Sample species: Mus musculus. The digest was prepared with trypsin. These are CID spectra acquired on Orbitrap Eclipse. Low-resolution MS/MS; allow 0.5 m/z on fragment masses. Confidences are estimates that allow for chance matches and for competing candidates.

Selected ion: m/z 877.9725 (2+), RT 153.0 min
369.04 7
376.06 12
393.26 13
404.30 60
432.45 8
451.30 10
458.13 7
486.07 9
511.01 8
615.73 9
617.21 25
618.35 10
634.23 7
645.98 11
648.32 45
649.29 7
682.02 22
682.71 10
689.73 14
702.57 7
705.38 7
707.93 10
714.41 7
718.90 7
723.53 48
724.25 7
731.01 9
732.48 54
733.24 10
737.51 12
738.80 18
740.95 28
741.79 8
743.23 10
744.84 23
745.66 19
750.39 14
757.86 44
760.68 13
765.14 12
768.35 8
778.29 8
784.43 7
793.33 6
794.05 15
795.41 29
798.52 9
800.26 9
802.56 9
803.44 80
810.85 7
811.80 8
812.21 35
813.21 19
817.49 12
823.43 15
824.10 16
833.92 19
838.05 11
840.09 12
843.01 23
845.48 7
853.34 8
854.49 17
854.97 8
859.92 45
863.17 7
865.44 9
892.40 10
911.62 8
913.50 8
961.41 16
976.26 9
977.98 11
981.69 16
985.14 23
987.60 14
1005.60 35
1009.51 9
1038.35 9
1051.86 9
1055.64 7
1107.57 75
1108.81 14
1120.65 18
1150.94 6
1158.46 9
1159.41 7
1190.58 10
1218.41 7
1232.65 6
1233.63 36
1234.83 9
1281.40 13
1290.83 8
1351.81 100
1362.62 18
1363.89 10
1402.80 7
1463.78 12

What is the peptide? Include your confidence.
(tmtpro)-VPFPFLDIETC(cam)I
How sure: 0.99

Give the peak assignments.
y11 (1351.81) | y9 (1107.57) | b1 (404.30) | b3 (648.32) | b8 (1233.63) | b6 (1005.60) | b9 (1362.62) | b7 (1120.65) | y6 (750.39) | b6-18 (987.60) | y3 (393.26) | b10 (1463.78) | b5 (892.40) | b3 13C (649.29) | y7-18 (845.48)

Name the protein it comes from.
Isoform Glt-1B of Excitatory amino acid transporter 2 (Slc1a2, P43006-3), residues 547 to 558.

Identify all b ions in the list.
b1, b3, b5, b6, b7, b8, b9 and b10.

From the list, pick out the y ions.
y3, y6, y9 and y11.

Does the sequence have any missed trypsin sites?
No site was missed.